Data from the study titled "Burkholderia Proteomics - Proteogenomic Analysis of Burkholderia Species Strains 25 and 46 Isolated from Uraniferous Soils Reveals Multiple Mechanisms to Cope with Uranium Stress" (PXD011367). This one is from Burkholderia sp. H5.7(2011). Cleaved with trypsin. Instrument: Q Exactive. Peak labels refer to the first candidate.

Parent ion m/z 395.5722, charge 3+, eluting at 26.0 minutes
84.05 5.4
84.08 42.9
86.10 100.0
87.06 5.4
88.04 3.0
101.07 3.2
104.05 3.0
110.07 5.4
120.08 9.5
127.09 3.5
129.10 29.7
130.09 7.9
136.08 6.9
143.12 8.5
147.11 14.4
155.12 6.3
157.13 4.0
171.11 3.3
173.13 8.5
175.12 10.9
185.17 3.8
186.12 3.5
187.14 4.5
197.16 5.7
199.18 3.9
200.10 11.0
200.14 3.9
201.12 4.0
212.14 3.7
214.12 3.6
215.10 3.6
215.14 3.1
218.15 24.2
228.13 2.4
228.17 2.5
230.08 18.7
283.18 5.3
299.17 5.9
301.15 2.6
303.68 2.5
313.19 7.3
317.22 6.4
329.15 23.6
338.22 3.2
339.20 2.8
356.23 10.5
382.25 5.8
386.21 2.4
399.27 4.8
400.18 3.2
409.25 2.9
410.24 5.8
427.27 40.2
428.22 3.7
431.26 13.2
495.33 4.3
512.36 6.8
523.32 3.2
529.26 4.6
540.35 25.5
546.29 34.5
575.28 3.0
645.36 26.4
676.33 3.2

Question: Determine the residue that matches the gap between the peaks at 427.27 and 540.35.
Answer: Observed difference: 113.08. Matching residue: leucine or isoleucine (L/I). Residue mass: 113.08.

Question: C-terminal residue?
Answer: K = lysine.

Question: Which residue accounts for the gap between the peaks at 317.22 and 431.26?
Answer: Peak-to-peak difference 114.04; matches asparagine (N), residue mass 114.04.

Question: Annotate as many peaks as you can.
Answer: 147.11 y1 +K; 218.15 y2 +A; 317.22 y3 +V; 431.26 y4 +N; 546.29 y5 +D; 645.36 y6 +V; 228.17 b2 +KV; 356.23 b3 +Q; 427.27 b4 +A; 540.35 b5 +L; 129.10 y1-H2O; 130.09 y1-NH3; 200.14 y2-H2O; 201.12 y2-NH3; 529.26 y5-NH3; 338.22 b3-H2O; 339.20 b3-NH3; 409.25 b4-H2O; 410.24 b4-NH3; 523.32 b5-NH3; 399.27 a4; 512.36 a5; 143.12 int VA-CO; 171.11 int VA; 186.12 int NV-CO; 200.10 int QA; 214.12 int NV; 215.10 int VD; 228.13 int VQ; 230.08 int DN; 299.17 int VQA; 313.19 int QAL; 329.15 int VDN; 400.18 int DNVA; 84.05 Q-NH3 immonium; 84.08 K-NH3 immonium; 86.10 L/I immonium; 87.06 N immonium; 88.04 D immonium; 101.07 Q immonium

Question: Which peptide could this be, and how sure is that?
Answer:
* KVQALVDNVAK: very high